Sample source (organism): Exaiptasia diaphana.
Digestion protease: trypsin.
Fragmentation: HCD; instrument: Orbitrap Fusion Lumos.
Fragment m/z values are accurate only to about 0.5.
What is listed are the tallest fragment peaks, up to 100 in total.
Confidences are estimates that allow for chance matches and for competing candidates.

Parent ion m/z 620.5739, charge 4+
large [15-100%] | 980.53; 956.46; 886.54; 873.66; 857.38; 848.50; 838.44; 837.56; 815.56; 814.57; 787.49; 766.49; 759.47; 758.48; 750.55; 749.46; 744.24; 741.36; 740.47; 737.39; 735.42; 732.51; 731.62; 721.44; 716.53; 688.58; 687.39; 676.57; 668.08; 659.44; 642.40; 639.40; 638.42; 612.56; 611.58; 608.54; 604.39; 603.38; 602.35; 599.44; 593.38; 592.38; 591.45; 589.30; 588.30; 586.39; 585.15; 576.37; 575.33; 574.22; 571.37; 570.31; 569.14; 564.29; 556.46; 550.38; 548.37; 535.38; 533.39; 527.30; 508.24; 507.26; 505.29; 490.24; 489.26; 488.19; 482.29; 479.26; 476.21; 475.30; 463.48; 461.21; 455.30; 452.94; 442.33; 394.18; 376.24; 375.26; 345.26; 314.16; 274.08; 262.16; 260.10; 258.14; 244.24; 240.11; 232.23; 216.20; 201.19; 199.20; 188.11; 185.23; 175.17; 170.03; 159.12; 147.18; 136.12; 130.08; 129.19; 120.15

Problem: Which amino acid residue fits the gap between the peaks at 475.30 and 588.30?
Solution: Between the peaks lies a gap of 113.00, matching leucine or isoleucine (L/I), for which the residue mass is 113.08.

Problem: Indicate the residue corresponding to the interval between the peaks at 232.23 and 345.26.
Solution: Measured gap 113.03 versus residue mass 113.08: a match to leucine or isoleucine (L/I).

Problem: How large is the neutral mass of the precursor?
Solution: 2478.266 Da, found by subtracting 1.00728 from the m/z and multiplying the difference by 4.

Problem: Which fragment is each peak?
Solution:
- y(1) +R, 175.17
- y(2) +G, 232.23
- y(3) +L, 345.26
- y(4) +H, 482.29
- y(6) +GV, 638.42
- y(7) +Q, 766.49
- y(8) +A, 837.56
- y(11)^2 +ADI, 569.14
- y(12)^2 +S, 612.56
- y(13)^2 +Q, 676.57
- b(2) +TC[Carbamidomethyl], 262.16
- b(4) +NV, 475.30
- b(5) +L, 588.30
- b(6) +V, 687.39
- b(7) +A, 758.48
- y(8) M+1, 838.44

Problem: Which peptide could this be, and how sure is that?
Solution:
1) TC[Carbamidomethyl]NVLVALEQQSADIAQGVHLGR (confident, 99%)

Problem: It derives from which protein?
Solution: S-adenosylmethionine synthase (A0A913XDA1), residues 119 to 141 (shared; other genes: 1).

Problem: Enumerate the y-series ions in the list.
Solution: y1, y2, y3, y4, y6, y7, y8, y11, y12 and y13.